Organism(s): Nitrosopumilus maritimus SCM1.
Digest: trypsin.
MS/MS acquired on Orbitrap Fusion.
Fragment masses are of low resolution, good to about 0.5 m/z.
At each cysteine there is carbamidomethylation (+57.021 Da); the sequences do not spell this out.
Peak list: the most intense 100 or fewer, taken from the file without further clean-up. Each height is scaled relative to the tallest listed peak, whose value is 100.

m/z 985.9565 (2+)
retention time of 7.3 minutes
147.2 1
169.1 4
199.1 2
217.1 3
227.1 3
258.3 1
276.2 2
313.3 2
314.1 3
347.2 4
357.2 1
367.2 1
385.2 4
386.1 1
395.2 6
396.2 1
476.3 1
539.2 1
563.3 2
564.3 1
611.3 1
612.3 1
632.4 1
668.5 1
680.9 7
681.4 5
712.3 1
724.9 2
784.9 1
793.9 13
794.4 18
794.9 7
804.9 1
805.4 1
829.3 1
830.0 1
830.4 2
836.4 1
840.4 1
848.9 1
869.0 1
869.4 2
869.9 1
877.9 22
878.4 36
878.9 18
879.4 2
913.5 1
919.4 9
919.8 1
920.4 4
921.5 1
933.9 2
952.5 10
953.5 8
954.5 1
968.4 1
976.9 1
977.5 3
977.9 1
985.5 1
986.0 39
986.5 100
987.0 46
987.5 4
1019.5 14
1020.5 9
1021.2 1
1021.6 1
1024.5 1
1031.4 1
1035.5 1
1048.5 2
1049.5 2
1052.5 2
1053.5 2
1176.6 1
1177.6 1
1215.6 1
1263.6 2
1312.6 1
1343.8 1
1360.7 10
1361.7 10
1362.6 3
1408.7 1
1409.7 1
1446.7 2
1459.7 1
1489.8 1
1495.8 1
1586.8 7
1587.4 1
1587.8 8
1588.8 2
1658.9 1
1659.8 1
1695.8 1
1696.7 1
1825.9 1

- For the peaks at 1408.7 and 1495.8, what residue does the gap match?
  Gap 87.1: serine (S), residue mass 87.0.

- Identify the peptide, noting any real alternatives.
  SEPAPEPSKEPQMSEAEK (prob. 99%)

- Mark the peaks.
  147.2: y1, 199.1: b2-H2O, 217.1: b2, 276.2: y2, 314.1: b3, 347.2: y3, 357.2: a4, 367.2: b4-H2O, 385.2: b4, 386.1: b4 isotope, 476.3: y4, 563.3: y5, 611.3: b6, 632.4: y11++, 680.9: y12++, 793.9: y14++, 805.4: y7-NH3, 877.9: y16++, 919.4: y8, 976.9: p-H2O++, 1024.5: a10, 1031.4: y9-NH3, 1035.5: b10-NH3, 1048.5: y9, 1049.5: y9 isotope, 1052.5: b10, 1053.5: b10 isotope, 1176.6: y10, 1177.6: y10 isotope, 1263.6: y11, 1360.7: y12, 1361.7: y12 isotope, 1408.7: b13, 1409.7: b13 isotope, 1489.8: y13, 1495.8: b14, 1586.8: y14, 1695.8: b16, 1696.7: b16 isotope

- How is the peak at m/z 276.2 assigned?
  mz=276.2; ion=y2; description=the last 2 residues (EK), charge 1+